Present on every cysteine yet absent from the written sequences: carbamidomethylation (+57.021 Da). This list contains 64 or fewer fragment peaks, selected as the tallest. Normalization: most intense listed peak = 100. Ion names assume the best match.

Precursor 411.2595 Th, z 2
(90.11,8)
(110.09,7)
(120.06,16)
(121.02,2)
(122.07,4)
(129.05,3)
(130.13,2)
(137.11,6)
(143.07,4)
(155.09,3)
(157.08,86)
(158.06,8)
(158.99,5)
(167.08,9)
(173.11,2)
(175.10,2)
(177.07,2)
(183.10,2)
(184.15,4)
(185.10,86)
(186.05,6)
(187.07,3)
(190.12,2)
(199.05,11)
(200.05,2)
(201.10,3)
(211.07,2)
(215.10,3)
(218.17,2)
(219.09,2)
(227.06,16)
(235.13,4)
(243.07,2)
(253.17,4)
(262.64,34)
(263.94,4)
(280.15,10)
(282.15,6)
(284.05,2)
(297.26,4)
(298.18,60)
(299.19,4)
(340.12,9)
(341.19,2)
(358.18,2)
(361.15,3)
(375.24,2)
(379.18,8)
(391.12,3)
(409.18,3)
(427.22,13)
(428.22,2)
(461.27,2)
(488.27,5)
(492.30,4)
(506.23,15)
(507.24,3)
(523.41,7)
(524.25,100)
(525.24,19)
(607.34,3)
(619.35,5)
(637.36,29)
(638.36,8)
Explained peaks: 427.22 y_3 +ELR[+10.0083], 524.25 y_4 +P, 262.64 y_4(2+), 409.18 y_3-18, 157.08 a_2, 167.08 b_2-18 or y_1-18, 185.10 y_1 or b_2, 280.15 b_3-18 or y_2-18, 298.18 y_2 or b_3, 506.23 b_5-18 or y_4-18, 637.36 y_5 or b_6, 428.22 y_3+i, 525.24 y_4+i
Best hit: ALLPELR[+10.0083]
Probability: 98%
Could also be: -
PTMs: a heavy SILAC label on R7
Calculated monoisotopic mass: 820.5046 Da
Precursor mass error: -0.2 ppm
Explained intensity: 67%
Cleavages seen: 2 of 6

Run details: Organism(s): Homo sapiens. Analysis was carried out on Orbitrap Fusion. MS2 resolution: low (0.5 m/z tolerance).